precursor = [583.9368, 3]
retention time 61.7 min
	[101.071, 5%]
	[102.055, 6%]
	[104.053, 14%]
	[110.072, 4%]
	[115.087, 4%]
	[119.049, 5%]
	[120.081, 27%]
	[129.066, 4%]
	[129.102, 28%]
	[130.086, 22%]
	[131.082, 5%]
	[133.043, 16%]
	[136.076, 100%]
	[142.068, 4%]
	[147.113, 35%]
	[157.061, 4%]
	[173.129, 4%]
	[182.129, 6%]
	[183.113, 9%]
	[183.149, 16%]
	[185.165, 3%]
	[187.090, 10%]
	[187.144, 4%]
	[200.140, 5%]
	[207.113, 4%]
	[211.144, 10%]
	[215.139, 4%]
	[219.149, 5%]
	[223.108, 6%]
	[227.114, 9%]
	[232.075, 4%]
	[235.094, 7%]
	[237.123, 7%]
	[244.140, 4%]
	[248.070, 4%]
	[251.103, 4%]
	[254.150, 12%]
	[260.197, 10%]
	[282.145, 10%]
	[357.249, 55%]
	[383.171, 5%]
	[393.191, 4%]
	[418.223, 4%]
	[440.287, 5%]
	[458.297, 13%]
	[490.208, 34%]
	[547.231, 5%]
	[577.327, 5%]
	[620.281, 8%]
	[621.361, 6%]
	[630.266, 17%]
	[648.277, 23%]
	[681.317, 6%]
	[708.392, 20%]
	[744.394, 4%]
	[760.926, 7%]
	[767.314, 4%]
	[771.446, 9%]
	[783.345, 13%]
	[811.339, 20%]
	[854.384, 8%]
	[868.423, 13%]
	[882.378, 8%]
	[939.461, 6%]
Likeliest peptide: SRMDGTYAC[+57.0215]SYTPLK
Assignment confidence: secure, 99%
Mods: carbamidomethylation on C9
Molecular formula: C74H116N20O25S2
Intensity explained: 73%
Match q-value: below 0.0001
Precursor neutral mass: 1748.789 Da
Stretches of unproven order: S1-R2, M3-D4
Peak annotations: 104.053 imm M; 129.102 y1-H2O; 130.086 y1-NH3; 133.043 imm C(cam); 136.076 imm Y; 147.113 y1; 183.149 int PL-CO; 211.144 int PL; 223.108 int SY-CO; 227.114 b2-NH3; 232.075 int AC[+57.0215]; 244.140 b2; 248.070 int C[+57.0215]S; 251.103 int SY; 260.197 y2; 357.249 y3; 440.287 y4-H2O; 458.297 y4; 490.208 b4; 547.231 b5; 620.281 a6; 621.361 y5; 630.266 b6-H2O; 648.277 b6; 708.392 y6; 783.345 a7; 811.339 b7; 854.384 a8; 868.423 y7; 882.378 b8; 939.461 y8

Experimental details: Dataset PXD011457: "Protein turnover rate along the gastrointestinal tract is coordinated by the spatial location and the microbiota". organism=Mus musculus. Experimental condition: fraction: SAX fraction pH 11. The protease used was trypsin. Fragmented by HCD.